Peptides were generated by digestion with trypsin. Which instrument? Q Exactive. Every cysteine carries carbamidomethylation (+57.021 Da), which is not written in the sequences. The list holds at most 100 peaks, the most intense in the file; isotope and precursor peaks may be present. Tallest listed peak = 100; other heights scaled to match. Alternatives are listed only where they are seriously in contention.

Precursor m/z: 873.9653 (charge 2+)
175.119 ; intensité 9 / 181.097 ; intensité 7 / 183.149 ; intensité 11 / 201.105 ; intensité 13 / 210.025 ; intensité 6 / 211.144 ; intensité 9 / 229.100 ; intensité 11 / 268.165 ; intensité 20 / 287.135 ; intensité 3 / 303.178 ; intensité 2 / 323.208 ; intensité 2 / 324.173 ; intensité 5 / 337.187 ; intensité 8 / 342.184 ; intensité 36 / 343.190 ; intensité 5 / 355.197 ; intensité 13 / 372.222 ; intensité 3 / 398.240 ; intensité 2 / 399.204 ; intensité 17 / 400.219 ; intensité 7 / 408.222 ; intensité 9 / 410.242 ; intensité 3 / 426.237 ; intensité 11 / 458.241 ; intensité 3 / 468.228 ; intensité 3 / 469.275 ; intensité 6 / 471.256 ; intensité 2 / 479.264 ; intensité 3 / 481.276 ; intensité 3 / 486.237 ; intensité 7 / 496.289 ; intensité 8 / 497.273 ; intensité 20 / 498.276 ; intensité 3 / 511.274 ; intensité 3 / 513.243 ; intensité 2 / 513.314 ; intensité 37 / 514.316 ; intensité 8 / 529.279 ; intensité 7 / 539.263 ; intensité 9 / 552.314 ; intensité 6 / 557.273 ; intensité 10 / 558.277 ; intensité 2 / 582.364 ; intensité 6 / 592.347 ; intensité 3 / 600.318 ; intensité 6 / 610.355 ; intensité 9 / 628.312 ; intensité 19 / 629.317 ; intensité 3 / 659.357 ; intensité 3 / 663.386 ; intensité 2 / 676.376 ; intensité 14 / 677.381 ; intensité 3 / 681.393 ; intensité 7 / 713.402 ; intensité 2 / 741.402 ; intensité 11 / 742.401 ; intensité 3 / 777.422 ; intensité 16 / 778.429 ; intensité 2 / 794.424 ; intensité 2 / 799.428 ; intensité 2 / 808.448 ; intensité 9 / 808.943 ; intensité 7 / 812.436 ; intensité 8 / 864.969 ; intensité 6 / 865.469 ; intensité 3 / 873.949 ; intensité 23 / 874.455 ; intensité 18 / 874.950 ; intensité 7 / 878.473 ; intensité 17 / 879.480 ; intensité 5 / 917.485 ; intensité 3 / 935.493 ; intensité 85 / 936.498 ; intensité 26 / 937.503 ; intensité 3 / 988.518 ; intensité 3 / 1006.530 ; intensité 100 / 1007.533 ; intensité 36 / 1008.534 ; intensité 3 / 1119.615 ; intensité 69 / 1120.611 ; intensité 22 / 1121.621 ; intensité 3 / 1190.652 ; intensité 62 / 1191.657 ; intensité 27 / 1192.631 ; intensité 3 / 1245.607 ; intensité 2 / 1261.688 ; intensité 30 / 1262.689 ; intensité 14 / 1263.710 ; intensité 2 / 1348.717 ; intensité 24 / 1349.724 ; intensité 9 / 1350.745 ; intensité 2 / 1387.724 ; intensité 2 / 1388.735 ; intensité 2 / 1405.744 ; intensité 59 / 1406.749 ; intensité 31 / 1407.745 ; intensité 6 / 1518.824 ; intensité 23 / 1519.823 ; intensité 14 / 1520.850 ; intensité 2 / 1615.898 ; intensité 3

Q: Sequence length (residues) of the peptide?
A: It contains 17 residues.

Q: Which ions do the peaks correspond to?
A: 1006.530 y(9), 935.493 y(8), 1119.615 y(10), 1190.652 y(11), 1405.744 y(14), 513.314 y(4), 342.184 b(3), 1007.533 y(9) isotope, 1406.749 y(14) isotope, 1261.688 y(12), 1191.657 y(11) isotope, 936.498 y(8) isotope, 1348.717 y(13), 1518.824 y(15), 1120.611 y(10) isotope, 268.165 int. PLG, 497.273 int. PLGSAA, 628.312 b(7), 399.204 b(4), 878.473 y(7), 777.422 y(6), 1262.689 y(12) isotope, 1519.823 y(15) isotope, 676.376 y(5), 201.105 a(2), 355.197 int. PLGS, 183.149 int. PL-CO, 229.100 b(2), 426.237 int. PLGSA, 741.402 b(8), 557.273 b(6), 808.448 y(16)^2+, 175.119 y(1), 1349.724 y(13) isotope, 211.144 int. PL, 539.263 b(6)-H2O, 812.436 b(9), 496.289 y(4)-NH3, 514.316 y(4) isotope, 486.237 b(5), 529.279 a(6), 808.943 y(16)^2+ isotope, 600.318 a(7), 1407.745 y(14) 2nd isotope, 879.480 y(7) isotope, 324.173 b(3)-H2O, 343.190 b(3) isotope, 1008.534 y(9) 2nd isotope, 937.503 y(8) 2nd isotope, 1121.621 y(10) 2nd isotope, 468.228 b(5)-H2O, 917.485 y(8)-H2O, 458.241 a(5), 629.317 b(7) isotope, 498.276 int. PLGSAA isotope, 742.401 b(8) isotope, 659.357 y(5)-NH3, 988.518 y(9)-H2O, 287.135 int. GSAA, 677.381 y(5) isotope, 794.424 b(9)-H2O, 713.402 a(8), 1387.724 y(14)-H2O, 778.429 y(6) isotope, 558.277 b(6) isotope, 1388.735 y(14)-H2O isotope, 303.178 y(2)

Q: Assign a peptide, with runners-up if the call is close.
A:
* MPLGSAALAGTTYPIQR (prob. 99%)

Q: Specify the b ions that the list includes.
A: b2, b3, b4, b5, b6, b7, b8 and b9.